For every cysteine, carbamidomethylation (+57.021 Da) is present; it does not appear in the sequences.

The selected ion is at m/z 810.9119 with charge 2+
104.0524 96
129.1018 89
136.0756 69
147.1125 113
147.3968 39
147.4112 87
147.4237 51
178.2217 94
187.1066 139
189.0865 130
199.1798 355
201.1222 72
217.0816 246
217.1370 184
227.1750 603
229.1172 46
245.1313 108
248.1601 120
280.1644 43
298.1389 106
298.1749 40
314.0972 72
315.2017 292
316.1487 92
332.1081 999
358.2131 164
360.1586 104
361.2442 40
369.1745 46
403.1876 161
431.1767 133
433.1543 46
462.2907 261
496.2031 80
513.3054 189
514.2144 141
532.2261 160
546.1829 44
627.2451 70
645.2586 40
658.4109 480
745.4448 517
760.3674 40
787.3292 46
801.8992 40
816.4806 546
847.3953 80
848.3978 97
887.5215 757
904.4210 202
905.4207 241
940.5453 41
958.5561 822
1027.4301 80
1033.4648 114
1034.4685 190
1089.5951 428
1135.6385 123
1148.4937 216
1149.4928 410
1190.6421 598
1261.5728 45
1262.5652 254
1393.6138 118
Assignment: SEDVTMAAASPVTLTK, probability 99%
Mods: none | Formula: C68H117N17O26S | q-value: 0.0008 | Cleavage: one end was not made by the enzyme
Fragment annotation: [(332.1081, "b3"), (958.5561, "y10"), (887.5215, "y9"), (1190.6421, "y12"), (816.4806, "y8"), (745.4448, "y7"), (658.4109, "y6"), (1089.5951, "y11"), (462.2907, "y4"), (217.0816, "b2"), (403.1876, "a4"), (532.2261, "b5"), (514.2144, "b5-H2O"), (431.1767, "b4"), (189.0865, "a2"), (248.1601, "y2"), (147.1125, "y1"), (298.1389, "internal-DVT-H2O"), (104.0524, "imm M"), (316.1487, "internal-DVT"), (129.1018, "y1-H2O"), (314.0972, "b3-H2O"), (201.1222, "internal-VT"), (787.3292, "b8-H2O"), (280.1644, "internal-PVT-H2O"), (940.5453, "y10-H2O"), (298.1749, "internal-PVT"), (361.2442, "y3"), (801.8992, "p-H2O 2+"), (645.2586, "b6-H2O")]

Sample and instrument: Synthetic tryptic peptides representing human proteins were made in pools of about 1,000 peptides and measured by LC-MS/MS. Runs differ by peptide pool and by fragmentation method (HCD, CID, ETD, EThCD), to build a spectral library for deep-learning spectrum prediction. Precursors were fragmented using HCD; instrument: Orbitrap Fusion ETD. These are synthetic peptides, not a digest.